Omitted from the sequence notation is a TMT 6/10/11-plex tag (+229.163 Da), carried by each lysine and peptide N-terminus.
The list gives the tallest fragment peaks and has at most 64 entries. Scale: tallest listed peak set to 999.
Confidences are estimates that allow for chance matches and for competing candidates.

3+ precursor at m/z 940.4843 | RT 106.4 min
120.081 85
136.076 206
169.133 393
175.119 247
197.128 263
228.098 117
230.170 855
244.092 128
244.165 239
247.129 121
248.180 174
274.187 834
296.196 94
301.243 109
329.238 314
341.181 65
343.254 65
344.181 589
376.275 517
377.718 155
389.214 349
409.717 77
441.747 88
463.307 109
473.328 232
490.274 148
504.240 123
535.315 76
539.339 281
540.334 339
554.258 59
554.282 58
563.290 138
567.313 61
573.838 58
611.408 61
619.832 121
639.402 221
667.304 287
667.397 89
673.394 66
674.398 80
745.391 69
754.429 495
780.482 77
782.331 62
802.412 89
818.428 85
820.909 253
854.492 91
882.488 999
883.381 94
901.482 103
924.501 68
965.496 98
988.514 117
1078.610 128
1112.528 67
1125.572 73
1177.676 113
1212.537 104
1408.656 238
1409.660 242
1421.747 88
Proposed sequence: VPNVDQPVVYAPVSELTDYDDVR, 99%
Formula: C123[13C]4H196N29[15N]O42
Calculated monoisotopic mass: 2818.4228 Da
Intensity explained: 65%
Backbone bonds with an ion: 16 of 22
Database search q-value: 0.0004
Source protein: Dipeptidase B, isoform A (Dip-B, Q9VFQ9)
Protein positions: 60-82
Residues whose order the peaks leave open: P2-N3, P7-V8, Y10-A11, P12-V13, S14-L16
Fragment matches: 136.076 -> imm(Y), 169.133 -> internal-PV-CO, 175.119 -> y1, 197.128 -> internal-PV, 230.170 -> tag ion, 244.092 -> internal-DQ, 274.187 -> y2, 296.196 -> internal-PVV, 301.243 -> a1, 329.238 -> b1, 344.181 -> internal-ELT, 389.214 -> y3, 504.240 -> y4, 540.334 -> b3, 554.258 -> internal-PNVDQ, 611.408 -> a4, 639.402 -> b4, 667.304 -> y5, 754.429 -> b5, 782.331 -> y6, 854.492 -> a6, 882.488 -> b6, 883.381 -> y7, 1078.610 -> b8, 1177.676 -> b9, 1212.537 -> y10, 1408.656 -> y12, 1409.660 -> y12 isotope

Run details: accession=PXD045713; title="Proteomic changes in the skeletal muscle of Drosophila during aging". Sample source (organism): Drosophila melanogaster. Experimental condition: run type: fraction series; strain: w1118; material: thorax (skeletal muscle), male; mixed conditions: age 1 week and 8 weeks; fraction: 12. The proteins had been digested by trypsin. The mass spectrometer used was Orbitrap Fusion, with HCD as the fragmentation method.